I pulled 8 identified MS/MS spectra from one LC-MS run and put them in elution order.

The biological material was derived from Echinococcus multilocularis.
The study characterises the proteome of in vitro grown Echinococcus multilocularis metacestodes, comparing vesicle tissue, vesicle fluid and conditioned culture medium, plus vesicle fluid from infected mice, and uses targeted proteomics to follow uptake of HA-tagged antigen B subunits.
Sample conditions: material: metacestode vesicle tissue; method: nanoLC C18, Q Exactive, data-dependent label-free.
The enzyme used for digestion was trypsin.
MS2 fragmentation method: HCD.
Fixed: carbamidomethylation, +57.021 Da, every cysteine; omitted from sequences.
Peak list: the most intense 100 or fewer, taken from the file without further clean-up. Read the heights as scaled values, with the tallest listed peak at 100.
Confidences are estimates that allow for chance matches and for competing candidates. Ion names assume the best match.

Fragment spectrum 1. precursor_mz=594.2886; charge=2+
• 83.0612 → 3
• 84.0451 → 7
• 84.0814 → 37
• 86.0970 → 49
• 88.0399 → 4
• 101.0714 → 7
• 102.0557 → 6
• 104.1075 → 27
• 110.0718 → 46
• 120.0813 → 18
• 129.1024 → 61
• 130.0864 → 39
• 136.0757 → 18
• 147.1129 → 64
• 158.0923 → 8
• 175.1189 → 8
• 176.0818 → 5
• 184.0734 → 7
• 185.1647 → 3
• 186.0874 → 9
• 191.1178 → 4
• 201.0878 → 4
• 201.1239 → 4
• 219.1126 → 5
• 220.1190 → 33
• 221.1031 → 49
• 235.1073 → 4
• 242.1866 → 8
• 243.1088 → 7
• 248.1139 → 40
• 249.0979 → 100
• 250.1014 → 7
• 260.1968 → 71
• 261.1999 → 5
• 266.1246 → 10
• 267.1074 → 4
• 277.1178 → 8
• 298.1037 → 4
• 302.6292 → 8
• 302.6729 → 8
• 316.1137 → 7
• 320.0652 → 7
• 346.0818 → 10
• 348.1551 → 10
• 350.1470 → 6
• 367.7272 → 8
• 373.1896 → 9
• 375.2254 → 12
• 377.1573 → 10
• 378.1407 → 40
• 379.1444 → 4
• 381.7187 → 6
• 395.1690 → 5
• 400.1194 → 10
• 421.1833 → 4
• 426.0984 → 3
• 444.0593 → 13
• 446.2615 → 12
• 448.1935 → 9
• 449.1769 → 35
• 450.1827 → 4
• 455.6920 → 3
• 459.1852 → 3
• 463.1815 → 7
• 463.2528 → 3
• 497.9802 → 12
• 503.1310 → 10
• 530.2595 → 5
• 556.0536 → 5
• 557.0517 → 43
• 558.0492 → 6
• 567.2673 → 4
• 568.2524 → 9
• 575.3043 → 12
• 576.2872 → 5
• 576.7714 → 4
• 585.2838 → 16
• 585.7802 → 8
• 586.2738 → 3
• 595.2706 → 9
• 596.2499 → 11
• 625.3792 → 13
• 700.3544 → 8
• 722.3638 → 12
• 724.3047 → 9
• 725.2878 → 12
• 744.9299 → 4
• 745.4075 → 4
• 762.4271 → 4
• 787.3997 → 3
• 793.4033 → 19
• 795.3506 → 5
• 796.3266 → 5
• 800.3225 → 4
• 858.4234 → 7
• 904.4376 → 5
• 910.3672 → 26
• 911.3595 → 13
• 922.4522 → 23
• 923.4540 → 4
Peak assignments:
b(2)-NH3: 249.0979
y(2): 260.1968
y(1): 147.1129
y(1)-H2O: 129.1024
imm(L/I): 86.0970
imm(H): 110.0718
b(3)-NH3: 378.1407
b(2)-H2O: 248.1139
y(1)-NH3: 130.0864
imm(K-NH3): 84.0814
b(4)-NH3: 449.1769
b(8)-H2O: 910.3672
y(8): 922.4522
y(7): 793.4033
imm(F): 120.0813
precursor-H2O²⁺: 585.2838
b(8)-NH3: 911.3595
y(5): 575.3043
b(6)-NH3: 725.2878
y(4): 446.2615
y(3): 375.2254
b(5)-NH3: 596.2499
b(2): 266.1246
b(3)-H2O: 377.1573
internal EAF: 348.1551
b(6)-H2O: 724.3047
b(4)-H2O: 448.1935
internal FE: 277.1178
precursor-H2O²⁺ isotope: 585.7802
y(2)-H2O: 242.1866
imm(E-H2O): 84.0451
a(1): 101.0714
internal FEAD: 463.1815
b(2)-NH3 isotope: 250.1014
internal EAD: 316.1137
imm(E): 102.0557
y(2) isotope: 261.1999
internal AF: 219.1126
b(3): 395.1690
y(8)-H2O: 904.4376
y(9)²⁺: 530.2595
b(7)-NH3: 796.3266
y(8) isotope: 923.4540
b(3)-NH3 isotope: 379.1444
internal AF-CO: 191.1178
imm(D): 88.0399
b(4)-NH3 isotope: 450.1827
internal HE: 267.1074
internal EA: 201.0878
internal EAD-H2O: 298.1037
b(8)-H2O²⁺: 455.6920
Peptide: QHEAFEADLK, 0.99

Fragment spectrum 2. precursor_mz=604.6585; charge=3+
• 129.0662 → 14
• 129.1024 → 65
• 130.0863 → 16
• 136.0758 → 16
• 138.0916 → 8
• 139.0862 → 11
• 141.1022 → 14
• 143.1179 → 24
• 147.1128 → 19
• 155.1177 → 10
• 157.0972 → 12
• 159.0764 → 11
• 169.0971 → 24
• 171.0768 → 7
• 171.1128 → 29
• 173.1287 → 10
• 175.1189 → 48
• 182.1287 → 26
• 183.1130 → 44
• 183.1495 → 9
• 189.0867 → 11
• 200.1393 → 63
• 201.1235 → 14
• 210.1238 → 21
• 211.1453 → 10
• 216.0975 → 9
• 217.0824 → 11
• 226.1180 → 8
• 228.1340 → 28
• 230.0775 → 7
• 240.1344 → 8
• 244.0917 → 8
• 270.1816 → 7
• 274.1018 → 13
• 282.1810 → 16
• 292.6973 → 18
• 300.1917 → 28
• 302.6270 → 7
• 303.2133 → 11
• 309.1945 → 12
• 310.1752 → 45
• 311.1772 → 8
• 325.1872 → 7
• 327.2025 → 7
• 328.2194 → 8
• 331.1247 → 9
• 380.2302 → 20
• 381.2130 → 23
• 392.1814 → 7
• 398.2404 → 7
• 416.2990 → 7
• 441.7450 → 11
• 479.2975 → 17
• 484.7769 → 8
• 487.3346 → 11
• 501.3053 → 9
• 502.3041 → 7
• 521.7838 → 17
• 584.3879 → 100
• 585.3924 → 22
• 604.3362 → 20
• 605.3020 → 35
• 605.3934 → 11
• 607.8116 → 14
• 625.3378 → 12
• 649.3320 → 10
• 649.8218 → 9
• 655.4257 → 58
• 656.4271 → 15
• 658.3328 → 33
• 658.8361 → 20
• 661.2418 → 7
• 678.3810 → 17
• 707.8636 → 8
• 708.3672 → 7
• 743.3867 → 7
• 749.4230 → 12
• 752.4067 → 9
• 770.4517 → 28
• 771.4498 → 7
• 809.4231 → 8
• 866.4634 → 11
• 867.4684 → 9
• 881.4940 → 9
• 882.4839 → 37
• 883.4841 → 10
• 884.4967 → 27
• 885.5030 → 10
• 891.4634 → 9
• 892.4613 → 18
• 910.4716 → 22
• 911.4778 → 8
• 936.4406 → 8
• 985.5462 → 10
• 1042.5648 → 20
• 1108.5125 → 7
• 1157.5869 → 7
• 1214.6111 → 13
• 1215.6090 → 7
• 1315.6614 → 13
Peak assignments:
y(5): 584.3879
a(2): 200.1393
y(6): 655.4257
y(1): 175.1189
b(3)-NH3: 310.1752
internal VT-H2O: 183.1130
y(13)²⁺: 658.3328
internal VA: 171.1128
b(2): 228.1340
y(7): 770.4517
y(8): 884.4967
internal AP: 169.0971
internal VA-CO: 143.1179
b(4)-NH3: 381.2130
y(5) isotope: 585.3924
b(10)-H2O: 910.4716
b(2)-H2O: 210.1238
y(10): 1042.5648
b(4)-H2O: 380.2302
y(13)²⁺ isotope: 658.8361
y(5)²⁺: 292.6973
b(5)-H2O: 479.2975
y(10)²⁺: 521.7838
internal PAL: 282.1810
y(6) isotope: 656.4271
y(12)²⁺: 607.8116
internal VT: 201.1235
internal AP-CO: 141.1022
y(12): 1214.6111
y(13): 1315.6614
internal TGD: 274.1018
b(3)-H2O: 309.1945
y(2): 303.2133
y(4): 487.3346
internal TG: 159.0764
internal VT-CO: 173.1287
y(9): 985.5462
y(8) isotope: 885.5030
y(13)-H2O²⁺: 649.3320
internal TN: 216.0975
y(13)-NH3²⁺: 649.8218
internal TND: 331.1247
y(14)²⁺: 707.8636
b(9)-H2O: 809.4231
y(6)²⁺: 328.2194
b(3)-NH3 isotope: 311.1772
b(10)-H2O isotope: 911.4778
internal APA: 240.1344
b(4): 398.2404
b(3): 327.2025
internal ND: 230.0775
y(14)²⁺ isotope: 708.3672
y(11): 1157.5869
y(7) isotope: 771.4498
y(3): 416.2990
y(12) isotope: 1215.6090
internal VVA: 270.1816
y(15)²⁺: 743.3867
Peptide: QVVAVTGDGTNDAPALKR, 0.99

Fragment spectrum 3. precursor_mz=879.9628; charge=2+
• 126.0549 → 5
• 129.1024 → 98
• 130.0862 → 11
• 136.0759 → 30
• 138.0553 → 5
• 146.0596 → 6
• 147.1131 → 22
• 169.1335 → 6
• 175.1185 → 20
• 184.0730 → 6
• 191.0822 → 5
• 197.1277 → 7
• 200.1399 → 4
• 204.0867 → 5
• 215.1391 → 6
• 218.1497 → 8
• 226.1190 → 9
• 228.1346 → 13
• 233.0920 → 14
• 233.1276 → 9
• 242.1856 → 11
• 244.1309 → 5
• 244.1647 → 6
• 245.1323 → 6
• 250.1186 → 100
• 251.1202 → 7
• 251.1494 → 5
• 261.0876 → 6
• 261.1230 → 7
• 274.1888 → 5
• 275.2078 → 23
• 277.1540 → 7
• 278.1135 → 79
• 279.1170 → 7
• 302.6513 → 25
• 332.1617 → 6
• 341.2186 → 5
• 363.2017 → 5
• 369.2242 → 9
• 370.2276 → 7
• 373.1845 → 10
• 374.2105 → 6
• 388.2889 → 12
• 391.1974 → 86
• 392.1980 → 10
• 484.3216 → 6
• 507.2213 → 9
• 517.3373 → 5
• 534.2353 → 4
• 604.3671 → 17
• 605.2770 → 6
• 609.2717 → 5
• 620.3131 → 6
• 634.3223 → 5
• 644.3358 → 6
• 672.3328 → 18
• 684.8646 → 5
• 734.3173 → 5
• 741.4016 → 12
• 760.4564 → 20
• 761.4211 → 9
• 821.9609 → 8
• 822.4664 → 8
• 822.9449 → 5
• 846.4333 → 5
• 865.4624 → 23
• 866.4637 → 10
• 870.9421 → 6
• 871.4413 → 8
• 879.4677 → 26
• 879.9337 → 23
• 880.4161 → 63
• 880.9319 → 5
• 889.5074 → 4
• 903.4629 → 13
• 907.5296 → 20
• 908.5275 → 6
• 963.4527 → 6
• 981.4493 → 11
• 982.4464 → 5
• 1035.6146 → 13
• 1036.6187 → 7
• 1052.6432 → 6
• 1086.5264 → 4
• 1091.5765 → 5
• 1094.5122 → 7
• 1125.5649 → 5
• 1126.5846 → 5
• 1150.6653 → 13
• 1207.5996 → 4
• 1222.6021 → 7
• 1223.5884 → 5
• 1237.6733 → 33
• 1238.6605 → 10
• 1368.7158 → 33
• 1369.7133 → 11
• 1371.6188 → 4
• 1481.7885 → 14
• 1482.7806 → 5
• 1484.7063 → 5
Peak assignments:
a(2): 250.1186
y(1)-H2O: 129.1024
b(3): 391.1974
b(2): 278.1135
y(12): 1368.7158
y(11): 1237.6733
imm(Y): 136.0759
y(2): 275.2078
y(1): 147.1131
y(7): 760.4564
y(8): 907.5296
y(5): 604.3671
y(13): 1481.7885
y(10): 1150.6653
y(9): 1035.6146
y(13)²⁺: 741.4016
y(3): 388.2889
b(8)-H2O: 981.4493
internal LK: 242.1856
y(1)-NH3: 130.0862
y(12) isotope: 1369.7133
b(3) isotope: 392.1980
b(3)-H2O: 373.1845
precursor-NH3²⁺: 871.4413
a(2) isotope: 251.1202
b(2) isotope: 279.1170
y(9) isotope: 1036.6187
internal YL: 277.1540
b(2)-NH3: 261.0876
y(8) isotope: 908.5275
internal LMS: 332.1617
internal LM: 245.1323
precursor-H2O²⁺: 870.9421
y(14)²⁺: 822.9449
y(12)²⁺: 684.8646
y(4): 517.3373
y(13) isotope: 1482.7806
b(8)-H2O isotope: 982.4464
a(3): 363.2017
b(5): 609.2717
b(13): 1484.7063
internal DK: 244.1309
y(8)-H2O: 889.5074
b(12): 1371.6188
Peptide: NYLMSDKFGVSELKK, 0.99

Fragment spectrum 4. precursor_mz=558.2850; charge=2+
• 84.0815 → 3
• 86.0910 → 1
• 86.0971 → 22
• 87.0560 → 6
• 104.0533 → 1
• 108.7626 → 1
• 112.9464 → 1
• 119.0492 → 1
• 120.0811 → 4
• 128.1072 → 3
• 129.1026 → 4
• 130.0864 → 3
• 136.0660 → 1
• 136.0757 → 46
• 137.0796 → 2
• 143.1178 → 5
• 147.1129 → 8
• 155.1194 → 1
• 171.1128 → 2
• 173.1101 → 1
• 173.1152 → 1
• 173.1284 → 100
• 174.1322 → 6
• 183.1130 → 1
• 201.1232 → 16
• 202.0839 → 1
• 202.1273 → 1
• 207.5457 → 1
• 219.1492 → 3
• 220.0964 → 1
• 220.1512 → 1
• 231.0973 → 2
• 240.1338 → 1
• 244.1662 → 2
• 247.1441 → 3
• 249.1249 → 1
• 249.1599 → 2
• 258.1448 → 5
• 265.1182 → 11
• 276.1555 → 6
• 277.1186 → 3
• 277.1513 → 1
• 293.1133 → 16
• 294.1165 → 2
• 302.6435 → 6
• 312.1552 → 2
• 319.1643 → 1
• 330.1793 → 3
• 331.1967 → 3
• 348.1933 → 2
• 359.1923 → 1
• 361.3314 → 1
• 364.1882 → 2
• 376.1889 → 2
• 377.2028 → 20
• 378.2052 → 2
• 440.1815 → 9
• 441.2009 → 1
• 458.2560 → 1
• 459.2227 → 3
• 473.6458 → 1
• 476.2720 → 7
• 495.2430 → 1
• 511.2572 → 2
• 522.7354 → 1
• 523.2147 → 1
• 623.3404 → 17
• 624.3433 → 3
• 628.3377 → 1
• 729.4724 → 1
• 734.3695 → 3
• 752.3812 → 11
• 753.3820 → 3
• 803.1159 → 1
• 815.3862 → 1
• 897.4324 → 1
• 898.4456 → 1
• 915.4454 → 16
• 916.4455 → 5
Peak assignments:
a(2): 173.1284
imm(Y): 136.0757
imm(L/I): 86.0971
y(3): 377.2028
y(5): 623.3404
y(7): 915.4454
b(2): 201.1232
internal YE: 293.1133
y(6): 752.3812
internal YE-CO: 265.1182
internal YEF: 440.1815
y(1): 147.1129
y(4): 476.2720
a(2) isotope: 174.1322
y(2): 276.1555
y(7) isotope: 916.4455
y(2)-H2O: 258.1448
y(1)-H2O: 129.1026
imm(F): 120.0811
y(5) isotope: 624.3433
imm(K-NH3): 84.0815
internal EF: 277.1186
y(6) isotope: 753.3820
y(1)-NH3: 130.0864
internal FV: 247.1441
internal FV-CO: 219.1492
y(6)-H2O: 734.3695
internal FVT-H2O: 330.1793
internal TE: 231.0973
y(3) isotope: 378.2052
imm(Y) isotope: 137.0796
internal FVT: 348.1933
internal EFV: 376.1889
internal YE isotope: 294.1165
b(3): 364.1882
y(4)-H2O: 458.2560
internal EF-CO: 249.1249
b(2)-H2O: 183.1130
y(3)-H2O: 359.1923
b(2) isotope: 202.1273
y(7)-H2O: 897.4324
internal FV-CO isotope: 220.1512
Peptide: SLYEFVTEK, 0.99

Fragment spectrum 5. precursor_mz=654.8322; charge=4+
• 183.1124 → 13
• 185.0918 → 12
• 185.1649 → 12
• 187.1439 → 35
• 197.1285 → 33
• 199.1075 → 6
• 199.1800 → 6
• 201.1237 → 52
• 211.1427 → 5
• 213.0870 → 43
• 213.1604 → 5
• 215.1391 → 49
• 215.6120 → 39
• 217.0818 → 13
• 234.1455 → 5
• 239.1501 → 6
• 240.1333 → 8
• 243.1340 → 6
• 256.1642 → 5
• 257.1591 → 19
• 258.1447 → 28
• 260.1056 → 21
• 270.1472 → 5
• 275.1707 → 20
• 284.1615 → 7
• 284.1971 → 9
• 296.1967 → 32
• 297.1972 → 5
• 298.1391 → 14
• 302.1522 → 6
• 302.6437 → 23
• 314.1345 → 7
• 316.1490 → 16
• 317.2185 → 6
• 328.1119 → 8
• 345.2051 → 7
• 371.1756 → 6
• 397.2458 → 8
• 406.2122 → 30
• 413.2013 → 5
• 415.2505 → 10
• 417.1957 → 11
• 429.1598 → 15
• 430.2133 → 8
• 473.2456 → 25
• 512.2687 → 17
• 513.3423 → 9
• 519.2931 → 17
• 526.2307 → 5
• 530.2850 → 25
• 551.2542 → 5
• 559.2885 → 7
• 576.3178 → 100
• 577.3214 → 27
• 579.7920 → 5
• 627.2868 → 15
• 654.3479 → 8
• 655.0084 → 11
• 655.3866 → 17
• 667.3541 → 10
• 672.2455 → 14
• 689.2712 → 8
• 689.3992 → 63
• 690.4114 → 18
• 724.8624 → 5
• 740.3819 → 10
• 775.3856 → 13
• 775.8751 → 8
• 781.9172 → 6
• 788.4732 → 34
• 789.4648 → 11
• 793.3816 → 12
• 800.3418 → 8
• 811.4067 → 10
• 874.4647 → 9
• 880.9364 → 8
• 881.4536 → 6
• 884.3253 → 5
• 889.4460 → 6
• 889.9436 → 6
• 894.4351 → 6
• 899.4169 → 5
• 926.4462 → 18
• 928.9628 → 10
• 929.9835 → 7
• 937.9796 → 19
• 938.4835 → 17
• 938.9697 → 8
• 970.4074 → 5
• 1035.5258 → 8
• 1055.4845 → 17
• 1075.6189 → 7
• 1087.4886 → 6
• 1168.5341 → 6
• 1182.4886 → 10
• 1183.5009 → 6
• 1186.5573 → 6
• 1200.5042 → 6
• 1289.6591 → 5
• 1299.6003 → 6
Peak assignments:
y(5): 576.3178
y(6): 689.3992
internal TV: 201.1237
b(2): 215.1391
internal DP: 213.0870
a(2): 187.1439
y(7): 788.4732
b(2)-H2O: 197.1285
b(3)-H2O: 296.1967
y(3): 406.2122
y(2)-NH3: 258.1447
y(5) isotope: 577.3214
b(5): 530.2850
internal MQ: 260.1056
y(2): 275.1707
y(2)-H2O: 257.1591
y(17)²⁺: 937.9796
y(17)²⁺ isotope: 938.4835
y(4): 519.2931
b(5)-H2O: 512.2687
b(10): 1055.4845
internal VTD: 316.1490
internal TDPD: 429.1598
internal PTDDQD: 672.2455
internal VTD-H2O: 298.1391
internal TV-H2O: 183.1124
internal TD: 217.0818
internal VI-CO: 185.1649
internal DP-CO: 185.0918
internal TVTD: 417.1957
b(4): 415.2505
y(17)-H2O²⁺: 928.9628
internal IGL: 284.1971
b(4)-H2O: 397.2458
y(16)-NH3²⁺: 880.9364
internal GLMQ: 430.2133
internal DPD: 328.1119
y(6)²⁺: 345.2051
y(10): 1075.6189
internal TDP: 314.1345
y(5)-NH3: 559.2885
y(16)²⁺: 889.4460
y(16)²⁺ isotope: 889.9436
internal GLM: 302.1522
internal PT: 199.1075
b(3)-H2O isotope: 297.1972
internal VI: 213.1604
internal VTDP: 413.2013
Peptide: ITVTDPDPTDDQDKSTVVIGLMQK, 0.99

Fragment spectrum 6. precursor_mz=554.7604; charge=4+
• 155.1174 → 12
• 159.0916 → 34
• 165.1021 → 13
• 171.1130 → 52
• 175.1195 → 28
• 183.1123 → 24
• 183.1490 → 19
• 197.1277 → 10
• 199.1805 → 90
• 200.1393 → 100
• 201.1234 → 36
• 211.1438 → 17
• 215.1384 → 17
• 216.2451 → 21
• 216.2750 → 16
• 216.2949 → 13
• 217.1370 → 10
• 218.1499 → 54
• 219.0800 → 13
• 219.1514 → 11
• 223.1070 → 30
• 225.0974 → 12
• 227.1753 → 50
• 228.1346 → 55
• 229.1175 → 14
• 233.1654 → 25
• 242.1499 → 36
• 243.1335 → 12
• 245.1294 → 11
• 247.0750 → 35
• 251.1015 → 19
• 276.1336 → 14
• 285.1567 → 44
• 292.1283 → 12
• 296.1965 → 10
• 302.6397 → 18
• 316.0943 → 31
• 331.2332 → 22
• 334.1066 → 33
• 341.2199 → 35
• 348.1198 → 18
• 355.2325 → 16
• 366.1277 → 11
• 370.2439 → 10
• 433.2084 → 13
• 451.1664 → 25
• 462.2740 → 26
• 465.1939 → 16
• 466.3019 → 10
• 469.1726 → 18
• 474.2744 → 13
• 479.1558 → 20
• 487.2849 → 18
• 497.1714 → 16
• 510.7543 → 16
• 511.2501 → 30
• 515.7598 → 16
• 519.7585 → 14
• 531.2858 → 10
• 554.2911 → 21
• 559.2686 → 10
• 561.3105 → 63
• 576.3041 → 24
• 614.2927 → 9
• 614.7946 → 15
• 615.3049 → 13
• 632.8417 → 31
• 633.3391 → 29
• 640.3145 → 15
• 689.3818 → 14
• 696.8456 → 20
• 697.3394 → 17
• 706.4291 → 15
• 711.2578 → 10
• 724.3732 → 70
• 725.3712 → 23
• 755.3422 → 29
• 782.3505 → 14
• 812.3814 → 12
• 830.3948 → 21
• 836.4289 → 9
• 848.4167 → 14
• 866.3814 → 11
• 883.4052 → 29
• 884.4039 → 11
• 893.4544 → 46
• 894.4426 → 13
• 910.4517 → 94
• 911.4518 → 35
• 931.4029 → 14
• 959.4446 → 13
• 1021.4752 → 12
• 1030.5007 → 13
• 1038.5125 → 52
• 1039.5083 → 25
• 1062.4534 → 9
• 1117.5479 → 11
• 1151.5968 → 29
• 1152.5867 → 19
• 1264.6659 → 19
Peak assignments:
y(2)-H2O: 200.1393
y(2): 218.1499
y(9): 893.4544
y(2)-NH3: 201.1234
b(2): 247.0750
b(3): 334.1066
b(3)-H2O: 316.0943
y(4): 462.2740
y(3): 331.2332
y(13)²⁺: 696.8456
b(4)-H2O: 479.1558
a(4): 469.1726
y(10)²⁺: 515.7598
b(4): 497.1714
y(12)-NH3²⁺: 614.7946
y(10): 1030.5007
a(2): 219.0800
y(2) isotope: 219.1514
y(11): 1117.5479
y(11)²⁺: 559.2686
b(6): 711.2578
y(8): 836.4289
y(12)-H2O²⁺: 614.2927
Peptide: MDSYVDLFQSHGGSMVMLAK, 0.99

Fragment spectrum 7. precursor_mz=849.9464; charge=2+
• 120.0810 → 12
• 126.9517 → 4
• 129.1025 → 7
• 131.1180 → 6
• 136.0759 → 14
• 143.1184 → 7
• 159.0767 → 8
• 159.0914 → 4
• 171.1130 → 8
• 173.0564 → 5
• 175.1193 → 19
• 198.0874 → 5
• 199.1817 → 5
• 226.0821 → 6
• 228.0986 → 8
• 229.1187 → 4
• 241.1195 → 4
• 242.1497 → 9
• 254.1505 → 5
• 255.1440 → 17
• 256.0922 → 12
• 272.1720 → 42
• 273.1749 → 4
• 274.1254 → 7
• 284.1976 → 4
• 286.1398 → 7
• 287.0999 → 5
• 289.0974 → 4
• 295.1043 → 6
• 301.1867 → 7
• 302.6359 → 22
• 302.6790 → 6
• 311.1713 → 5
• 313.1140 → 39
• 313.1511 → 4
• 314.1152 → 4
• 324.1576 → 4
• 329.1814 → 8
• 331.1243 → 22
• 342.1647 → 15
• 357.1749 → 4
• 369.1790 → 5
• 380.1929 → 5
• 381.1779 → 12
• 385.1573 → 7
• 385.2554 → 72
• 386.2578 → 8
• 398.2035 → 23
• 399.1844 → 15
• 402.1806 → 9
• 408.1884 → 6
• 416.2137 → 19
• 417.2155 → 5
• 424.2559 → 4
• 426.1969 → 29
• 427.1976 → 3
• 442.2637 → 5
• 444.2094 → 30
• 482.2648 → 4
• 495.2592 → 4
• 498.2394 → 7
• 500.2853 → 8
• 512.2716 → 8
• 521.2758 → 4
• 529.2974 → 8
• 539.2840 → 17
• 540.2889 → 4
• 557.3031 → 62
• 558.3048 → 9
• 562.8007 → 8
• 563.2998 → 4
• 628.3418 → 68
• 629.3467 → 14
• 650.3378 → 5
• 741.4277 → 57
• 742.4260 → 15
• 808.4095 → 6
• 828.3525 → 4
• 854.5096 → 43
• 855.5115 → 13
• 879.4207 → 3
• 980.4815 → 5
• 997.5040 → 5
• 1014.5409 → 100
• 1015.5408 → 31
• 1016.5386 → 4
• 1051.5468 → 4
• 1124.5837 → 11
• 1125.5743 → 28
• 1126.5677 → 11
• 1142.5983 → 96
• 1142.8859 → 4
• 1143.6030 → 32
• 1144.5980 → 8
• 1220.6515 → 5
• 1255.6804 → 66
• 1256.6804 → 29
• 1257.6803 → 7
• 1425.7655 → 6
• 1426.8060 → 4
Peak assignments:
y(9): 1014.5409
b(11): 1142.5983
y(3): 385.2554
y(6): 628.3418
y(11): 1255.6804
b(6): 557.3031
y(7): 741.4277
y(8): 854.5096
y(2): 272.1720
b(4)-H2O: 313.1140
b(11) isotope: 1143.6030
y(9) isotope: 1015.5408
b(5): 444.2094
y(11) isotope: 1256.6804
b(5)-H2O: 426.1969
b(11)-NH3: 1125.5743
b(4): 331.1243
a(5): 416.2137
y(1): 175.1193
y(2)-NH3: 255.1440
b(6)-H2O: 539.2840
y(7) isotope: 742.4260
y(6) isotope: 629.3467
y(8) isotope: 855.5115
b(3)-H2O: 256.0922
b(11)-NH3 isotope: 1126.5677
b(11)-H2O: 1124.5837
internal LQ: 242.1497
b(6) isotope: 558.3048
internal LQC: 402.1806
internal GTGL: 329.1814
y(4): 500.2853
b(11) 2nd isotope: 1144.5980
y(3) isotope: 386.2578
y(10)-H2O²⁺: 562.8007
internal GL: 171.1130
a(6): 529.2974
internal GT: 159.0767
internal GL-CO: 143.1184
internal GDL: 286.1398
y(11) 2nd isotope: 1257.6803
y(9)-NH3: 997.5040
a(5) isotope: 417.2155
b(2): 173.0564
y(9) 2nd isotope: 1016.5386
y(4)-H2O: 482.2648
internal LAGD: 357.1749
y(10)-H2O²⁺ isotope: 563.2998
internal DL: 229.1187
b(6)-H2O isotope: 540.2889
b(8)-NH3: 828.3525
b(4)-H2O isotope: 314.1152
y(2) isotope: 273.1749
internal GLL: 284.1976
internal QC: 289.0974
b(5)-H2O isotope: 427.1976
Peptide: DGTGLLQCLLAGDLPR, 0.99

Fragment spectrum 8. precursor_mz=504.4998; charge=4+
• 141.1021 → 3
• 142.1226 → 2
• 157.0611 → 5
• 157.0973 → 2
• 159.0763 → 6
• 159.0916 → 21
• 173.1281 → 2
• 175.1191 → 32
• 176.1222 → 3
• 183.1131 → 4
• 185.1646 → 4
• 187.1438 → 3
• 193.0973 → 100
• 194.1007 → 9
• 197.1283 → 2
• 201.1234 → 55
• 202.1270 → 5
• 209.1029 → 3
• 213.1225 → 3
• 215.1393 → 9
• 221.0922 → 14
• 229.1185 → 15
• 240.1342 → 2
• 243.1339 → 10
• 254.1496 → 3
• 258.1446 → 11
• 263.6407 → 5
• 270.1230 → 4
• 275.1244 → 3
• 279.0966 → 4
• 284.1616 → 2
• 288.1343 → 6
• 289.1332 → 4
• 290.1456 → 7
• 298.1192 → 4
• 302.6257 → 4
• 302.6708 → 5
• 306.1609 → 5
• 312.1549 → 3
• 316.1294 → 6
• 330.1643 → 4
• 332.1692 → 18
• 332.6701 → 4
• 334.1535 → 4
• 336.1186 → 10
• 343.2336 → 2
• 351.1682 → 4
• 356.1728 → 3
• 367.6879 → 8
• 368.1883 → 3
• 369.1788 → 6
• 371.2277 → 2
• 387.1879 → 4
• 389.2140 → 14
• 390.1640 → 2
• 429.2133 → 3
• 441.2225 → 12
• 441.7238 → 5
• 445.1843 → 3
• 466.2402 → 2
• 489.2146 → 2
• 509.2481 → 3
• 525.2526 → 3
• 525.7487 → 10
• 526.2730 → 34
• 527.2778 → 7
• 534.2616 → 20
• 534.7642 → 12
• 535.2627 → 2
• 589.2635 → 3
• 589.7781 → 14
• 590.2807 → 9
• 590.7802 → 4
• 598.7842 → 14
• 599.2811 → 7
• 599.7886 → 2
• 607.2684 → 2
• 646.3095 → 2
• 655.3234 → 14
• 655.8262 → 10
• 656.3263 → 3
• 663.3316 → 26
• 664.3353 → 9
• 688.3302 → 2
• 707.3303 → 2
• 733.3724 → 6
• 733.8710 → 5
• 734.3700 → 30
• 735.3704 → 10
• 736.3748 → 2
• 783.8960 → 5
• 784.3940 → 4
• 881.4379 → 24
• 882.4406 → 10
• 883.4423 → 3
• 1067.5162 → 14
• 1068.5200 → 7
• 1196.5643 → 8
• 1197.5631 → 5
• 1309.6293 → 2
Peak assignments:
a(2): 193.0973
internal DL-CO: 201.1234
y(4): 526.2730
y(1): 175.1191
y(6): 734.3700
y(5): 663.3316
y(7): 881.4379
imm(W): 159.0916
y(8)²⁺: 534.2616
y(5)²⁺: 332.1692
internal DL: 229.1185
b(2): 221.0922
y(3): 389.2140
y(9)-H2O²⁺: 589.7781
y(10)²⁺: 655.3234
y(8): 1067.5162
y(9)²⁺: 598.7842
y(8)²⁺ isotope: 534.7642
y(7)²⁺: 441.2225
internal TGV: 258.1446
internal IE: 243.1339
y(6) isotope: 735.3704
y(8)-NH3²⁺: 525.7487
b(3): 336.1186
y(10)²⁺ isotope: 655.8262
y(7) isotope: 882.4406
internal LT: 215.1393
y(5) isotope: 664.3353
a(2) isotope: 194.1007
y(9)-H2O²⁺ isotope: 590.2807
y(9): 1196.5643
y(6)²⁺: 367.6879
y(9)²⁺ isotope: 599.2811
y(8) isotope: 1068.5200
y(4) isotope: 527.2778
y(2): 290.1456
internal TG: 159.0763
internal EW-CO: 288.1343
y(12)²⁺: 733.3724
internal EW: 316.1294
y(7)²⁺ isotope: 441.7238
y(9) isotope: 1197.5631
y(12)²⁺ isotope: 733.8710
internal WF-CO: 306.1609
internal DL-CO isotope: 202.1270
y(4)²⁺: 263.6407
y(13)²⁺: 783.8960
internal EW-H2O: 298.1192
y(13)²⁺ isotope: 784.3940
y(5)²⁺ isotope: 332.6701
internal YD: 279.0966
internal DLT: 330.1643
internal DLTG: 387.1879
internal WF: 334.1535
y(9)-H2O²⁺ 2nd isotope: 590.7802
internal AH: 209.1029
internal IEW: 429.2133
y(10)²⁺ 2nd isotope: 656.3263
internal FAH: 356.1728
internal HH: 275.1244
internal LT-CO: 187.1438
b(6)-H2O: 589.2635
internal DLT-H2O: 312.1549
y(6)²⁺ isotope: 368.1883
y(4)-NH3: 509.2481
y(8)-H2O²⁺: 525.2526
y(7) 2nd isotope: 883.4423
y(1) isotope: 176.1222
y(6) 2nd isotope: 736.3748
b(7)-H2O: 688.3302
internal LT-H2O: 197.1283
internal GV: 157.0973
b(6): 607.2684
internal LTGV: 371.2277
y(5)-NH3: 646.3095
y(8)²⁺ 2nd isotope: 535.2627
internal TGV-H2O: 240.1342
Peptide: GYDLTGVIEWFAHHVDR, 0.99